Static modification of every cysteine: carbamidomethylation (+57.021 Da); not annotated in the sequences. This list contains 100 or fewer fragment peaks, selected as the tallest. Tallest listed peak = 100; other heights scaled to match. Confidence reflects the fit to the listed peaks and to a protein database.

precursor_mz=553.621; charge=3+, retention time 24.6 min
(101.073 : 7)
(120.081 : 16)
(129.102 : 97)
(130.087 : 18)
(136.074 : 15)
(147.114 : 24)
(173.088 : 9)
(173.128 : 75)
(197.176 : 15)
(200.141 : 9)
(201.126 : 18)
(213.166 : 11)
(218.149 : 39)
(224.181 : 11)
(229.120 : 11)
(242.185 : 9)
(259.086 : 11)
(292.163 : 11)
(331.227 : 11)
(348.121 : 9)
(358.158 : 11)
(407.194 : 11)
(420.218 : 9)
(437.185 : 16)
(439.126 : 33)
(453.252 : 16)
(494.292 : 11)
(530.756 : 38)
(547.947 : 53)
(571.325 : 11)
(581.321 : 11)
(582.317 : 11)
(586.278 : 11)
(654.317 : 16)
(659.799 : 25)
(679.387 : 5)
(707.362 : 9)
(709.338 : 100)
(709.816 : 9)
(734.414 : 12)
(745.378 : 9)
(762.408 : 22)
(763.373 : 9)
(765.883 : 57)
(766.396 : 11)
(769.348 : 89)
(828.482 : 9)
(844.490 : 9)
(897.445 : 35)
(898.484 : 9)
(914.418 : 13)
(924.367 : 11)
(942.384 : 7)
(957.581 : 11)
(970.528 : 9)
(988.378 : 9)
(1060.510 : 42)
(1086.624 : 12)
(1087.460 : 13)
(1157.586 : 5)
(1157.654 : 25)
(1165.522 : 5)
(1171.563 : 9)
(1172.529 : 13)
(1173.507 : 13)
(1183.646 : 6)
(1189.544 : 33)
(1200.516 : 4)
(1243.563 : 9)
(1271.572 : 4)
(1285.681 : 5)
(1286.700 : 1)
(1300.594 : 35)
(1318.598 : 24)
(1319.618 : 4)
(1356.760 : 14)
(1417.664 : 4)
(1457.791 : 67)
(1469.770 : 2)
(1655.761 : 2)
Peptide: KIVEEYKDCYLAK, 0.99
PTMs: only the fixed ones; Elemental formula: C75H119N17O23S; Explained intensity: 63%; Precursor neutral mass: 1657.841 Da
Assigned peaks:
  709.338 y_11++
  129.102 y_1-H2O+
  769.348 y_6+
  765.883 y_12++
  547.947 prec-NH3+++
  1060.510 y_8+
  218.149 y_2+
  530.756 y_8++
  897.445 y_7+
  1300.594 y_10-H2O+
  1189.544 y_9+
  439.126 int DCY
  659.799 y_10++
  147.114 y_1+
  1318.598 y_10+
  762.408 b_6+
  130.087 y_1-NH3+
  201.126 y_2-NH3+
  437.185 int CYL
  654.317 y_5+
  136.074 imm Y
  1172.529 y_9-NH3+
  586.278 y_9-H2O++
  582.317 b_5-NH3+
  292.163 int YK
  407.194 int YKD
  581.321 b_5-H2O+
  358.158 int VEE
  494.292 y_4+
  242.185 b_2+
  745.378 b_6-NH3+
  1171.563 y_9-H2O+
  1417.664 y_11+

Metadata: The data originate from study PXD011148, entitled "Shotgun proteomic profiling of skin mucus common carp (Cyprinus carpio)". The sample was taken from Cyprinus carpio. Digestion of the proteins employed trypsin. MS/MS acquired on TripleTOF 5600.